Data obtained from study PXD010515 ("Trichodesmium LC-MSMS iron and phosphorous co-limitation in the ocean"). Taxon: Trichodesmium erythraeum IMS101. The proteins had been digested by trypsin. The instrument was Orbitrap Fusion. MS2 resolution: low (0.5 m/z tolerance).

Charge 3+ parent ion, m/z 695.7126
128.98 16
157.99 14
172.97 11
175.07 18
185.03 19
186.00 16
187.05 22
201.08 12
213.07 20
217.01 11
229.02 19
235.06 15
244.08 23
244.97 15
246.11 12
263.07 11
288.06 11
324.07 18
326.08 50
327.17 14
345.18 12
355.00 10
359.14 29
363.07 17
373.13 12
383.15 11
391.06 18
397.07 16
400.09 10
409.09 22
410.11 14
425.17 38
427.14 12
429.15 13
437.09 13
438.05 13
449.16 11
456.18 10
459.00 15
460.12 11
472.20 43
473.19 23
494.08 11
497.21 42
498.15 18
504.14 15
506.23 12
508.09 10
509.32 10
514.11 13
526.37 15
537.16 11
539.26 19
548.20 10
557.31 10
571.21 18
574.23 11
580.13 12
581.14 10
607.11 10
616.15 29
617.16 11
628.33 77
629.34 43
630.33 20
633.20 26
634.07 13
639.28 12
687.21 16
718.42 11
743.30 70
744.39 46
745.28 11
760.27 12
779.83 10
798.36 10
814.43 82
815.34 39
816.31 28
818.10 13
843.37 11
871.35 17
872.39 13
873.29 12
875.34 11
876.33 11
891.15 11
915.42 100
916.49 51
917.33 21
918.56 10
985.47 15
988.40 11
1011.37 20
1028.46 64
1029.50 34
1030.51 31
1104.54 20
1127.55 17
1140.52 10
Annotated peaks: 128.98 -> b2, 157.99 -> y1-17, 175.07 -> y1, 229.02 -> y2-17, 244.08 -> b3, 246.11 -> y2, 359.14 -> y3, 391.06 -> b4, 472.20 -> y4, 504.14 -> b5, 571.21 -> y5, 628.33 -> y6, 633.20 -> b6, 634.07 -> b6 isotope, 743.30 -> y7, 814.43 -> y8, 815.34 -> y8 isotope, 915.42 -> y9, 916.49 -> y9 isotope, 1028.46 -> y10, 1029.50 -> y10 isotope, 1127.55 -> y11
Leading candidate: GADFIEPDLVITADGVLIAR
How sure: 0.99
Other candidates: none
PTMs: none | Monoisotopic mass: 2084.1154 Da | Mass error: +0.3 ppm | Intensity explained: 39% | Cleavages seen: 16 of 19 | Protein: glycerophosphodiester phosphodiesterase (Tery_2777, Q110W5) | Order not shown by the fragments: G1-A2, P7-L9